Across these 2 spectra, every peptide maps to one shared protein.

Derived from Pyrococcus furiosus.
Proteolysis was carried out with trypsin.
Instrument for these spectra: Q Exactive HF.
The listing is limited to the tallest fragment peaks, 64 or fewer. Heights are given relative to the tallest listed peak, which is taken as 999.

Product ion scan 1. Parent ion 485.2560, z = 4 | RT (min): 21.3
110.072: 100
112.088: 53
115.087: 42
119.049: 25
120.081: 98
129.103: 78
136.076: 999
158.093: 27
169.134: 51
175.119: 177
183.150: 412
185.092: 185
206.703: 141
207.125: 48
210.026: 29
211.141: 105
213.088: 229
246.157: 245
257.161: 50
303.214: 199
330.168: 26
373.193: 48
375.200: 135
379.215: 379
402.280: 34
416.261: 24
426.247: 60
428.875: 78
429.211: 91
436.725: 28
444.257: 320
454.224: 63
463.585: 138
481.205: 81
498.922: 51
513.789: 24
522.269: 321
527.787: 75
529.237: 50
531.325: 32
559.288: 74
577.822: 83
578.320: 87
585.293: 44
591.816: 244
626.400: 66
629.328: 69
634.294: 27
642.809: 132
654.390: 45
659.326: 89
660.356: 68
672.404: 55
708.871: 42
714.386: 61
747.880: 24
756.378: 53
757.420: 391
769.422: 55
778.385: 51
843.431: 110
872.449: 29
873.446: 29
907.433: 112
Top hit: RVTSPLDREQPHFEAR
ID confidence: very high, 99%
Other contenders: none in contention
Peak identities:
y1	175.119
y2	246.157
y3	375.200
y4	522.269
y5	659.326
y5 2+	330.168
y6	756.378
y9 2+	585.293
y10 2+	642.809
y10 3+	428.875
y12 2+	747.880
y12 3+	498.922
b4	444.257
b6	654.390
b7	769.422
b9 2+	527.787
b10 2+	591.816
b12 2+	708.871
y1-NH3	158.093
y10-NH3 2+	634.294
b2-NH3 2+	120.081
b4-H2O	426.247
b15-H2O 2+	873.446
a4	416.261
a6	626.400
internal DREQ	529.237
imm H	110.072
imm R-NH3	112.088
y10 3+ M+1	429.211

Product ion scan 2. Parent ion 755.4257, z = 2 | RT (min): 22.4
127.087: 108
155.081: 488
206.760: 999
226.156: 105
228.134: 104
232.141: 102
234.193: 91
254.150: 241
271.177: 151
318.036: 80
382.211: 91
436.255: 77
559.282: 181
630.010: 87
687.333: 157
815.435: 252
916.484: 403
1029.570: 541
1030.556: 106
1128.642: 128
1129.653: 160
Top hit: GPVQVLTKQPTEGR
ID confidence: very high, 99%
Other contenders: none in contention
Peak identities:
y2	232.141
y5	559.282
y6	687.333
y7	815.435
y8	916.484
y9	1029.570
y10	1128.642
b2	155.081
b3	254.150
b4	382.211
a2	127.087
a3	226.156
internal VQ	228.134
y10 M+1	1129.653

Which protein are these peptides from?
DNA-directed RNA polymerase subunit beta (PF1564, Q8U0M3).

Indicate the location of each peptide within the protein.
RVTSPLDREQPHFEAR (438-453), GPVQVLTKQPTEGR (1005-1018).

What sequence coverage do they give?
Coverage: 30 of 1117 residues, 3%.